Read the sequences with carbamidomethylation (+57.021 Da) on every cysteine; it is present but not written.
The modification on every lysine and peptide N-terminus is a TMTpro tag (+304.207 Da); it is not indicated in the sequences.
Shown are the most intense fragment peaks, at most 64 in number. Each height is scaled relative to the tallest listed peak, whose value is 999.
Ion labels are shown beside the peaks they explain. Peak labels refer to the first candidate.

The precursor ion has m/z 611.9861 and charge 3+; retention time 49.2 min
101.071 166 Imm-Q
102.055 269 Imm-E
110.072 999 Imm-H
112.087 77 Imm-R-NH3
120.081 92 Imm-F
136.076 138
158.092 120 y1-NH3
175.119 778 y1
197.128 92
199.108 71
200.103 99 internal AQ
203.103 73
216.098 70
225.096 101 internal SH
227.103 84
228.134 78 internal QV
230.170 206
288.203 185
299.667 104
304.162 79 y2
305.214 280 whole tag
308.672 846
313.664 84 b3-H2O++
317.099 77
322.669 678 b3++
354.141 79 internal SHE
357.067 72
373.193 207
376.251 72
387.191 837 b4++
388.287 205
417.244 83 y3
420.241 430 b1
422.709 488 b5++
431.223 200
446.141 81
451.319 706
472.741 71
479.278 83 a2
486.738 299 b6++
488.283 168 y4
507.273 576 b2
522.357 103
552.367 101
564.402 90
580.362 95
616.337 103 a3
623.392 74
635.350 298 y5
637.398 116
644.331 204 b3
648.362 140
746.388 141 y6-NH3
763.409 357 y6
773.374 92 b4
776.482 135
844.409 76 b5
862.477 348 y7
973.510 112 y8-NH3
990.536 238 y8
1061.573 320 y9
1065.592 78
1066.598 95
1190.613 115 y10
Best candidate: DSHEAQVQFALER
How sure: 99%
Modifications: only the fixed ones | Calculated monoisotopic mass: 1832.9342 Da | Precursor mass error: +1.3 ppm | Intensity explained: 67% | Bonds covered: 12 of 12 | Source protein: Probable methyltransferase PMT2 (At1g26850, B9DFI7) | Stretches of unproven order: none

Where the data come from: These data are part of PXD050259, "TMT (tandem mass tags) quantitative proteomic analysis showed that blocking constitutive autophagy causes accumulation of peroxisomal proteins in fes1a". organism=Arabidopsis thaliana. Sample conditions: material: seedlings; medium: MS solid medium. The proteins underwent trypsin digestion. Precursors were fragmented using HCD; instrument: Q Exactive HF.